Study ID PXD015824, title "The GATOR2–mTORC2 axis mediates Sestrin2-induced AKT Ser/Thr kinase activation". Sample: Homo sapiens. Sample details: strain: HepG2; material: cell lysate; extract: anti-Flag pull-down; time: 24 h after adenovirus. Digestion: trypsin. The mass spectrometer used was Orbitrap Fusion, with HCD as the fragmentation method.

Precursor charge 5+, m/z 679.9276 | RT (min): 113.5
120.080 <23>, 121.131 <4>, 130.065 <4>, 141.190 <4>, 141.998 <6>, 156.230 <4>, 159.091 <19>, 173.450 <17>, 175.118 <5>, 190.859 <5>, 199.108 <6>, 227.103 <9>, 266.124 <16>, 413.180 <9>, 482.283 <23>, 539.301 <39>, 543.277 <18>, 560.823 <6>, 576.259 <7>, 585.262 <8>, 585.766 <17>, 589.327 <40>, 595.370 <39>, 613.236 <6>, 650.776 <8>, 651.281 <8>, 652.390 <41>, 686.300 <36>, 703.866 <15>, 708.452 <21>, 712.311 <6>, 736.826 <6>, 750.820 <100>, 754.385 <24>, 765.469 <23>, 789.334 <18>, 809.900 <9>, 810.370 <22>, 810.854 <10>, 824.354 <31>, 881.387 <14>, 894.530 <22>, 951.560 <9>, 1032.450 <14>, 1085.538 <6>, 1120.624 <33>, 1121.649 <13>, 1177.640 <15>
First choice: HQC[Carbamidomethyl]SYLVGSHMAEFLQTGGDPEWLLGLH[Carbamidomethyl]R (confidence 65%); alternatively HQC[Carbamidomethyl]SYLVGSHMAEFLQTGGDPE[Carbamidomethyl]WLLGLHR (confidence 5%)
Fragment annotation (top candidate):
Imm-F	120.08
Imm-W	159.09
y1	175.12
int. PE-CO	199.11
int. PE	227.10
b2	266.12
int. PEW	413.18
y3	482.28
y4	539.30
b10-H2O 2+	576.26
b10 2+	585.26
y9 2+	589.33
b11 2+	650.78
b11 2+ isotope	651.28
y5	652.39
b12 2+	686.30
y12 2+	703.87
b13 2+	750.82
y13 2+	754.39
y6	765.47
b6	789.33
y14-NH3 2+	809.90
b14 2+	824.35
y7	951.56
b9	1032.45
y9	1177.64